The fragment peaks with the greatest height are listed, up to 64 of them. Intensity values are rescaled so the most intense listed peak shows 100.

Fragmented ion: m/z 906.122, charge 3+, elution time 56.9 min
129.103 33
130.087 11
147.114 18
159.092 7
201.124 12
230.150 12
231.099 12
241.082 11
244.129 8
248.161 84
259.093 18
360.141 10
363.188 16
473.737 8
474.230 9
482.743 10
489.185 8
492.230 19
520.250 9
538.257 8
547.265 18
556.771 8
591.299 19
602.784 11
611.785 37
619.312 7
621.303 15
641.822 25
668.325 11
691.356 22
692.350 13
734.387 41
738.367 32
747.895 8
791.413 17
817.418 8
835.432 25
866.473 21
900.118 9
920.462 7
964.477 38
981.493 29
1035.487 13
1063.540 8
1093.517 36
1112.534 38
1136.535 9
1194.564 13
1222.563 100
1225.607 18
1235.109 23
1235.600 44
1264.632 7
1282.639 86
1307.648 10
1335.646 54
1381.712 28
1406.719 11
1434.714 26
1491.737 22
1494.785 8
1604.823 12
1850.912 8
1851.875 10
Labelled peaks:
129.103,y1-H2O
130.087,y1-NH3
147.114,y1
230.150,y2-H2O
231.099,internal ET
241.082,internal EE-H2O
244.129,internal N[Deamidated]K
248.161,y2
259.093,internal EE
360.141,internal TEE
363.188,y3
473.737,b8-H2O^2
474.230,b8-NH3^2
482.743,b8^2
489.185,internal TEEE
492.230,y4
520.250,b4
538.257,b9-H2O^2
547.265,b9^2
556.771,y9^2
591.299,y5
602.784,b10-H2O^2
611.785,b10^2
621.303,b5
641.822,y11^2
668.325,b11^2
691.356,y12^2
734.387,b6
738.367,y6
747.895,y13^2
817.418,b7-H2O
835.432,b7
866.473,y7
900.118,parent-H2O^3
964.477,b8
981.493,y8
1063.540,b18^2
1093.517,b9
1112.534,y9
1194.564,a10
1222.563,b10
1225.607,y10
1235.109,b21^2
1264.632,y11-H2O
1282.639,y11
1307.648,a11
1335.646,b11
1381.712,y12
1406.719,a12
1434.714,b12
1491.737,b13
1494.785,y13
1604.823,b14
1850.912,b16
Best candidate: FRSETITEEELVGLMN[Deamidated]KFVEDTK [0.99]
Calculated mass: 2715.3313 Da
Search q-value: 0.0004
From protein: Carbonyl reductase [NADPH] 1 (CBR1, P16152)
Taxon: Homo sapiens
Order not fixed by the main ion series: F1-E4

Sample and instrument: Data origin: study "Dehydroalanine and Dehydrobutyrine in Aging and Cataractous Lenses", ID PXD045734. Species sampled: Homo sapiens. Conditions of this sample: material: lens fiber cells; extract: urea-insoluble fraction; lens region: outer nucleus. Digestion: trypsin. MS2 spectra: HCD, acquired on Q Exactive.